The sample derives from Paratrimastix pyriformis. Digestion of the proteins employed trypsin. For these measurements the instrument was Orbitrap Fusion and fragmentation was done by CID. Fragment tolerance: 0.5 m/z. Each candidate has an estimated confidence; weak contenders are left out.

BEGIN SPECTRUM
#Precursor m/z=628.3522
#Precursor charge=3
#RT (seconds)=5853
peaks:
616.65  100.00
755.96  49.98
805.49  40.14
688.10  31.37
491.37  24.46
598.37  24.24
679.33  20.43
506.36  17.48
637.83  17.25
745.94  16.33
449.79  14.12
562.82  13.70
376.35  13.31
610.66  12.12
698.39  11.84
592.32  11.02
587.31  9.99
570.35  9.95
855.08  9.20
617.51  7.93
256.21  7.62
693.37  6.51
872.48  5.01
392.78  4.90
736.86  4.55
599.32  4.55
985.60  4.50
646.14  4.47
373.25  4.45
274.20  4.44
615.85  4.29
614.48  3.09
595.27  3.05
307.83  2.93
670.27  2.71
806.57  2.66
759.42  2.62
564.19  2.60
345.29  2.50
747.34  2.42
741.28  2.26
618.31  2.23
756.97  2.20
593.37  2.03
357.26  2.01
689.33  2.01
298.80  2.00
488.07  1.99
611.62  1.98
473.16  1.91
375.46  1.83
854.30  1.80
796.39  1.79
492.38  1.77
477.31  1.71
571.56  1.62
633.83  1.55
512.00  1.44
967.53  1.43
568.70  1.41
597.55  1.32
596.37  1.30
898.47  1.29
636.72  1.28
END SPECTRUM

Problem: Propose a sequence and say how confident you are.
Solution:
1. SSVVDEAALINAVHTK[TMT6plex] (0.99)

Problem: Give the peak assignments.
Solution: 376.35 (y1 +K[TMT6plex]), 614.48 (y3 +HT), 307.83 (y3++), 357.26 (y4++ +V), 392.78 (y5++ +A), 449.79 (y6++ +N), 506.36 (y7++ +I), 562.82 (y8++ +L), 598.37 (y9++ +A), 698.39 (y11++ +EA), 755.96 (y12++ +D), 805.49 (y13++ +V), 855.08 (y14++ +V), 570.35 (y14+++), 274.20 (b3 +SSV), 373.25 (b4 +V), 688.10 (b7 +DEA), 759.42 (b8 +A), 872.48 (b9 +L), 985.60 (b10 +I), 256.21 (b3-H2O), 670.27 (b7-H2O)

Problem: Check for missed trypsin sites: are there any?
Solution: None were missed.

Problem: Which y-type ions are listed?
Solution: y1, y3, y4, y5, y6, y7, y8, y9, y11, y12, y13 and y14.